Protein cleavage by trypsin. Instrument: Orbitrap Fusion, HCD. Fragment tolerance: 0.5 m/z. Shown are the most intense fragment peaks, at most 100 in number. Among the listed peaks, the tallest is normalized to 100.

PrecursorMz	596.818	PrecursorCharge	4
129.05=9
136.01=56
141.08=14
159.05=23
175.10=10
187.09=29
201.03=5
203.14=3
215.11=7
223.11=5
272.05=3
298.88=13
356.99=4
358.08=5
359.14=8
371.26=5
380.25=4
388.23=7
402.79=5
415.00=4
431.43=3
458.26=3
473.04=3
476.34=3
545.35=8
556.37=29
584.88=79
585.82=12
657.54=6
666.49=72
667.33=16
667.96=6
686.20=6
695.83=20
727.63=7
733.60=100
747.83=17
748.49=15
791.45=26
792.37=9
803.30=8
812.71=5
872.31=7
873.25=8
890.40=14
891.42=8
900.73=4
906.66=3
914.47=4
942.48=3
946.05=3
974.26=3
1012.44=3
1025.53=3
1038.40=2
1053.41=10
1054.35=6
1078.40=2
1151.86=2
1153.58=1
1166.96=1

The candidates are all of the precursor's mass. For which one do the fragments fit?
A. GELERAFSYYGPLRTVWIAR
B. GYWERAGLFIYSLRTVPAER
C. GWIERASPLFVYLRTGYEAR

Option A, GELERAFSYYGPLRTVWIAR. b and y ions with a match: 17 for A, 2 for B and 4 for C.

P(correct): 0.99
Peak assignments: 136.01 Imm-Y, 159.05 Imm-W, 175.10 y1, 187.09 b2, 272.05 a3, 359.14 y3, 545.35 y4, 556.37 y9++, 584.88 y10++, 666.49 y11++, 695.83 y17+++, 733.60 y18+++ or b13-H2O++, 747.83 y12++, 791.45 y13++, 803.30 b7, 872.31 b8-H2O, 890.40 b8, 891.42 b8 iso1, 1053.41 b9, 1054.35 b9 iso1